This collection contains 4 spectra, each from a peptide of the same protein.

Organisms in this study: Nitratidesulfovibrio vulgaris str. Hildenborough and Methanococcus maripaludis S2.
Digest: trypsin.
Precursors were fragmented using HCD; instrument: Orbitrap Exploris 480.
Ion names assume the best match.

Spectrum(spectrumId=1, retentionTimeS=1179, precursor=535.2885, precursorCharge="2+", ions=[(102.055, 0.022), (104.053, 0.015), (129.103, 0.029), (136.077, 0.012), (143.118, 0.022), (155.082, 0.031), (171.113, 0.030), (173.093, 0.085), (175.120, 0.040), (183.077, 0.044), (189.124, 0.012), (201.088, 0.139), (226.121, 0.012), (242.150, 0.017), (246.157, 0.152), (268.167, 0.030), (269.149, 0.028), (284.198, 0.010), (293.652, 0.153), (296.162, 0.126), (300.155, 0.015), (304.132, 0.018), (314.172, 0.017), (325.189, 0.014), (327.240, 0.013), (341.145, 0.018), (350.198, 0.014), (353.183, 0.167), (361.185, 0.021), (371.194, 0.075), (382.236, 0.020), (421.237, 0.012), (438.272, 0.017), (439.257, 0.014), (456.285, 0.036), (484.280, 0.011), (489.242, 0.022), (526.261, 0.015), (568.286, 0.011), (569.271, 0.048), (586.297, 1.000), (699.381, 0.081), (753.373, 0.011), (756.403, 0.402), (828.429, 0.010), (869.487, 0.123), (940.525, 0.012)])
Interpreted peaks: 175.12 y1 +R, 246.16 y2 +A, 361.19 y3 +D, 489.24 y4 +Q, 586.30 y5 +P, 293.65 y5(2+), 699.38 y6 +L, 350.20 y6(2+), 756.40 y7 +G, 869.49 y8 +L, 940.53 y9 +A, 201.09 b2 +EA, 314.17 b3 +L, 371.19 b4 +G, 484.28 b5 +L, 568.29 y5-H2O, 569.27 y5-NH3, 183.08 b2-H2O, 296.16 b3-H2O, 353.18 b4-H2O, 102.06 a1, 173.09 a2, 456.29 a5, 143.12 int. LG-CO, 171.11 int. LG, 226.12 int. PQ, 242.15 int. ALG, 268.17 int. GLP, 284.20 int. LGL, 341.15 int. PQD
ID: EALGLPQDAR (confidence 0.99)

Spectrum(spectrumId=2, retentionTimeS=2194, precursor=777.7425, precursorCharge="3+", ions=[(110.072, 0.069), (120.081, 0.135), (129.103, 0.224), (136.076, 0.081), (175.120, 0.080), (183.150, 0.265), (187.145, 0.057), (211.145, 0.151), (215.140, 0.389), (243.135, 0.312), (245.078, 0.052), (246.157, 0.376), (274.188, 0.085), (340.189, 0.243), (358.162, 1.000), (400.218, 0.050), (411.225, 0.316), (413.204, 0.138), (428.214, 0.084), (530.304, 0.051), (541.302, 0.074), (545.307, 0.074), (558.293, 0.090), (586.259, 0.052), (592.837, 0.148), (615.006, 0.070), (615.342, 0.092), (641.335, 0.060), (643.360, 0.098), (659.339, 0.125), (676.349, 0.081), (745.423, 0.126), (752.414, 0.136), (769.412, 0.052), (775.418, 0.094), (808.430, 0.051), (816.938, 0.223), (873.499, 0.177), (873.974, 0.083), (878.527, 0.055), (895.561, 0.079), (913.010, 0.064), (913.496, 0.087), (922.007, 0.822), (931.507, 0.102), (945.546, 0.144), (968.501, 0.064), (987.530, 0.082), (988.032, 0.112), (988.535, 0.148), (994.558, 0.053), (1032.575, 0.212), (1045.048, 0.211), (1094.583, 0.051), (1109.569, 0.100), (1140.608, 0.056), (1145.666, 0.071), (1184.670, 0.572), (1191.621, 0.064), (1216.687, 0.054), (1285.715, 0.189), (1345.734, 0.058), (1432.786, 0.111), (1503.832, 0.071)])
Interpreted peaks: 175.12 y1 +R, 246.16 y2 +A, 545.31 y5 +AID, 745.42 y7 +SL, 1184.67 y11, 592.84 y11(2+), 1285.72 y12 +T, 643.36 y12(2+), 1432.79 y13 +F, 1503.83 y14 +A, 752.41 y14(2+), 816.94 y15(2+) +E, 922.01 y17(2+) +PI, 987.53 y18(2+) +M, 1045.05 y19(2+) +D, 1109.57 y20(2+) +E, 243.14 b2 +IE, 358.16 b3 +D, 586.26 b5 +MP, 808.43 y15-NH3(2+), 913.50 y17-NH3(2+), 215.14 a2, 183.15 int. PI-CO, 211.15 int. PI, 245.08 int. ED, 340.19 int. PIE, 411.23 int. PIEA, 413.20 int. TPVD, 558.29 int. PIEAF, 659.34 int. PIEAFT, 120.08 immonium F, 988.03 y18(2+) iso1, 988.54 y18(2+) iso2
ID: IEDMPIEAFTPVDKSLAIDAR (confidence 0.99)

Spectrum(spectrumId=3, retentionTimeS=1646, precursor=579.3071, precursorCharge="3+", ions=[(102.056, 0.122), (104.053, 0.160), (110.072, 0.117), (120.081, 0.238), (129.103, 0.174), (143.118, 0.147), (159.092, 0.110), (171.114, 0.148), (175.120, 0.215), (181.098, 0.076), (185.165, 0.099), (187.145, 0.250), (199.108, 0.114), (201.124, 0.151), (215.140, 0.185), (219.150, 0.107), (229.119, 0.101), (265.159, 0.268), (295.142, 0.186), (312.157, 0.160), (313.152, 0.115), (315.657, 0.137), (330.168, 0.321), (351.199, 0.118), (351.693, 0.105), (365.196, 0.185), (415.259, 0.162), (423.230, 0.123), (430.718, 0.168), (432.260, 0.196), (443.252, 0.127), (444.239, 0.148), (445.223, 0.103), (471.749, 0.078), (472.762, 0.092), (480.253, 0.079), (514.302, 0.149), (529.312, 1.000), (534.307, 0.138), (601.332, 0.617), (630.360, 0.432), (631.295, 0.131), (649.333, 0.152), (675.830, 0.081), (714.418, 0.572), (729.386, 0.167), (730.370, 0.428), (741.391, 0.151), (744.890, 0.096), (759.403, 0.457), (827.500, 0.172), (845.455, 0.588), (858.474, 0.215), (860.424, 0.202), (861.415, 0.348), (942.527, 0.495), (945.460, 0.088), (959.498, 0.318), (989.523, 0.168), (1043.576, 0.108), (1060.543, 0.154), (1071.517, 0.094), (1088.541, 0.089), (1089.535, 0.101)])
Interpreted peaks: 175.12 y1 +R, 432.26 y4 +SAV, 529.31 y5 +P, 265.16 y5(2+), 630.36 y6 +T, 759.40 y7 +E, 858.47 y8 +V, 741.39 y7-H2O, 444.24 b4-H2O, 445.22 b4-NH3, 631.30 b5-NH3, 729.39 b6-H2O, 730.37 b6-NH3, 365.20 b6-H2O(2+), 860.42 b7-H2O, 861.42 b7-NH3, 430.72 b7-H2O(2+), 959.50 b8-H2O, 480.25 b8-H2O(2+), 1088.54 b9-H2O, 143.12 int. AV-CO, 171.11 int. AV, 181.10 int. TP-H2O, 199.11 int. TP, 201.12 int. VE-CO, 229.12 int. VE, 102.06 immonium E, 104.05 immonium M, 110.07 immonium H, 159.09 immonium W, 1089.54 b9-H2O iso1
ID: QPVHWVMVETPSAVR (confidence 0.99)
Another precursor seems to contribute: LTDIISPIER/2 at m/z 578.84, with 215.14 b2, 330.17 b3, 443.25 b4, 514.30 y4, 601.33 y5, 714.42 y6, 827.50 y7, 942.53 y8, 1043.58 y9

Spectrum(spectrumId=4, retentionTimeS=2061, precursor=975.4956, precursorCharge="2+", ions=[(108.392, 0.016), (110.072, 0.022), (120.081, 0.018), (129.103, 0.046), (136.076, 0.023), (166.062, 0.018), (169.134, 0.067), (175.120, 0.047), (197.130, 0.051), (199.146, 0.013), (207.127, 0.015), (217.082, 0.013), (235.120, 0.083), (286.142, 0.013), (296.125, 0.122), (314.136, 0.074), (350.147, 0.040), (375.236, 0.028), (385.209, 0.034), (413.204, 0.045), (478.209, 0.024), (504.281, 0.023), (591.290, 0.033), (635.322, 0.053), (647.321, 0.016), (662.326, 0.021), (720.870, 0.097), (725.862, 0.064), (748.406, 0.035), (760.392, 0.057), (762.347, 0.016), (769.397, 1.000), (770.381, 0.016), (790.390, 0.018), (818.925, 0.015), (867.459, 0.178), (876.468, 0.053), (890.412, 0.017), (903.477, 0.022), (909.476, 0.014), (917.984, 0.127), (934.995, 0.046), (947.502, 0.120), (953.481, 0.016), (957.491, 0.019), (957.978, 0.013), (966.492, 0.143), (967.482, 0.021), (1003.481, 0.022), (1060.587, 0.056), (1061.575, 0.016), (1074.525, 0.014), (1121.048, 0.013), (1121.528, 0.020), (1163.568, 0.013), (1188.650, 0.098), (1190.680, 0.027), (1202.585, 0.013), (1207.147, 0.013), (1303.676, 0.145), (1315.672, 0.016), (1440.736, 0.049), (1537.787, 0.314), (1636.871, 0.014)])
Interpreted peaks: 175.12 y1 +R, 375.24 y3 +TV, 504.28 y4 +E, 635.32 y5 +M, 748.41 y6 +I, 876.47 y7 +Q, 947.50 y8 +A, 1060.59 y9 +L, 1188.65 y10 +Q, 1303.68 y11 +D, 1440.74 y12 +H, 720.87 y12(2+), 1537.79 y13 +P, 769.40 y13(2+), 818.93 y14(2+) +V, 867.46 y15(2+) +P, 917.98 y16(2+) +T, 217.08 b2 +DT, 314.14 b3 +P, 413.20 b4 +V, 647.32 b6 +PH, 762.35 b7 +D, 890.41 b8 +Q, 1003.48 b9 +L, 1074.53 b10 +A, 1202.59 b11 +Q, 1315.67 b12 +I, 760.39 y13-H2O(2+), 909.48 y16-NH3(2+), 296.13 b3-H2O, 286.14 a3, 385.21 a4, 966.49 precursor-H2O(2+), 169.13 int. PV-CO, 197.13 int. PV, 207.13 int. PH-CO, 235.12 int. PH, 350.15 int. PHD, 478.21 int. PHDQ, 591.29 int. PHDQL, 662.33 int. PHDQLA, 110.07 immonium H
ID: DTPVPHDQLAQIMETVR (confidence 0.99)

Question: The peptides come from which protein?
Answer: Nitroreductase family protein (DVU_1220, Q72CR3, Nitratidesulfovibrio vulgaris).

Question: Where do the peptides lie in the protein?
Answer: IEDMPIEAFTPVDKSLAIDAR (62-82), DTPVPHDQLAQIMETVR (99-115), QPVHWVMVETPSAVR (124-138), EALGLPQDAR (237-246).

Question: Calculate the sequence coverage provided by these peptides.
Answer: 63 of the 274 residues, or 23%.